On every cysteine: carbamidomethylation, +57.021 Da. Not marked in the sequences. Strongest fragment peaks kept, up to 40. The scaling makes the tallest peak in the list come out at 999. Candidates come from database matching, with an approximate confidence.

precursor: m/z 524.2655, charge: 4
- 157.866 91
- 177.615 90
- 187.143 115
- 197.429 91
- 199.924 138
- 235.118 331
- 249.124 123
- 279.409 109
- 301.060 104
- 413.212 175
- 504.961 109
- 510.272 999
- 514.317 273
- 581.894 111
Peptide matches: {"EFVHDPVHGPINLEPHEK": 0.60}
Precursor neutral mass: 2093.033 Da
Peak assignments: {"510.27": "y4", "235.12": "int(PH)", "413.21": "y3", "249.12": "a2"}

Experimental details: Sample from Nitrososphaera viennensis EN76. The sample: strain: EN76; material: cells; treatment: copper limitation (TETA chelator); time: 13 days; extract: TRIzol protein extract. Proteins were subjected to digestion with trypsin. The data come from Q Exactive Plus. Charge deconvolution was applied to those fragments whose charge was readable.